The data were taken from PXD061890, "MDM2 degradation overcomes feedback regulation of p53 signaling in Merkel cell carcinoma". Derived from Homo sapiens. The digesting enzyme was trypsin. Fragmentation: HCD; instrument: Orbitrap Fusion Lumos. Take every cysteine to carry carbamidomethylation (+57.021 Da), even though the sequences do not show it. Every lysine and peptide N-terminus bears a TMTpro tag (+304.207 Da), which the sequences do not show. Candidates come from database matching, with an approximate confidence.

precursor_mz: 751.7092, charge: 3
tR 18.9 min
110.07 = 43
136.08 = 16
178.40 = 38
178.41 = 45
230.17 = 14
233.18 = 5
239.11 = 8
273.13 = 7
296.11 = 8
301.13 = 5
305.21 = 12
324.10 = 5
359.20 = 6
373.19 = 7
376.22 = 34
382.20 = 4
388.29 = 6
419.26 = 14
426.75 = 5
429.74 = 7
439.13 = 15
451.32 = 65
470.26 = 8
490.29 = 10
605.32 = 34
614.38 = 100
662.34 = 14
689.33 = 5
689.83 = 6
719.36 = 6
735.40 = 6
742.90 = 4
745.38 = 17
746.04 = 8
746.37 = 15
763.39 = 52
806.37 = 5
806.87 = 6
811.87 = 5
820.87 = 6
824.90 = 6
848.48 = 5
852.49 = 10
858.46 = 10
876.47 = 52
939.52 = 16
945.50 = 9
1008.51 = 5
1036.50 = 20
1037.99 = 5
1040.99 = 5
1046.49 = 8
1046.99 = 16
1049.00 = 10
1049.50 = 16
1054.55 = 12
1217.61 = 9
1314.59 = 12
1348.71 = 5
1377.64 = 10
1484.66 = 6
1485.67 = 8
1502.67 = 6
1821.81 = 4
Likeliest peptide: NADGTICYDSTHYK (confidence 0.99)
Modified residues: only the fixed ones
Calculated monoisotopic mass: 2252.1029 Da
Precursor mass error: +1.3 ppm
Intensity explained: 74%
Bonds covered: 13 of 13
Neutral mass: 2252.106 Da
Fragment assignments: 110.07 is immonium H; 136.08 is immonium Y; 239.11 is TH internal; 273.13 is HY-CO internal; 296.11 is CY-CO internal; 301.13 is HY internal; 305.21 is tag ion; 324.10 is CY internal; 376.22 is y3++; 419.26 is b1+; 426.75 is y4++; 439.13 is CYD internal; 451.32 is y1+; 470.26 is y5++; 490.29 is b2+; 605.32 is b3+; 614.38 is y2+; 662.34 is b4+; 689.33 is y8++; 689.83 is y8++ M+1; 735.40 is a5+; 745.38 is b5-H2O+; 746.04 is prec-NH3+++; 746.37 is prec-NH3+++ M+1; 763.39 is b5+; 824.90 is y11++; 848.48 is a6+; 852.49 is y4+; 858.46 is b6-H2O+; 876.47 is b6+; 939.52 is y5+; 1008.51 is a7+; 1036.50 is b7+; 1054.55 is y6+; 1217.61 is y7+; 1314.59 is b9+; 1377.64 is y8+; 1484.66 is b11-H2O+; 1485.67 is b11-H2O+ M+1; 1502.67 is b11+